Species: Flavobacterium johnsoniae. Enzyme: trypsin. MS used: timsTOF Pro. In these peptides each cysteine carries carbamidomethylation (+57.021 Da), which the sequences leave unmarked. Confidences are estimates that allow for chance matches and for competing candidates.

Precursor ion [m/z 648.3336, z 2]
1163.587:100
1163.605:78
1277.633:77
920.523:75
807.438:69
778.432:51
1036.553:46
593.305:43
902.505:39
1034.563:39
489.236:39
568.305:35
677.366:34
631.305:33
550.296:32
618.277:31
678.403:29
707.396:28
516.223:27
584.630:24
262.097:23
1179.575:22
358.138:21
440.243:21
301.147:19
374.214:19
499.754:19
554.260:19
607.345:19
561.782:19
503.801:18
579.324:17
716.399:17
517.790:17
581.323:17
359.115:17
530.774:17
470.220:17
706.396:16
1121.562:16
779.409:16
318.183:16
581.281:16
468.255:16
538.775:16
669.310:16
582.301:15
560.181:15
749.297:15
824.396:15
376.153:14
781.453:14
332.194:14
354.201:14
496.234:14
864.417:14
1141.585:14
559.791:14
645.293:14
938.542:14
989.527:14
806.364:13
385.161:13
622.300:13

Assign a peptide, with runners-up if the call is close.
VGEGIHLTLNEN
Conf.: high

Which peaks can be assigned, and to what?
358.138,y3-H2O
359.115,y3-NH3
376.153,y3
468.255,y8-H2O 2+
489.236,y4
517.790,b10 2+
561.782,y10-NH3 2+
582.301,b11 2+
593.305,b6
706.396,b7
807.438,b8
902.505,b9-H2O
920.523,b9
1034.563,b10
1121.562,y10-H2O
1163.605,b11
1179.575,y11-NH3

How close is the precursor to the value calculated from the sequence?
theoretical_mz=648.3331; error=+0.7 ppm.

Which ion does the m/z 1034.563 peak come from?
Ion: b10. m/z: 1034.563. Corresponds to the first 10 residues (VGEGIHLTLN), charge 1+.

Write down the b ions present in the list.
b6, b7, b8, b9, b10 and b11.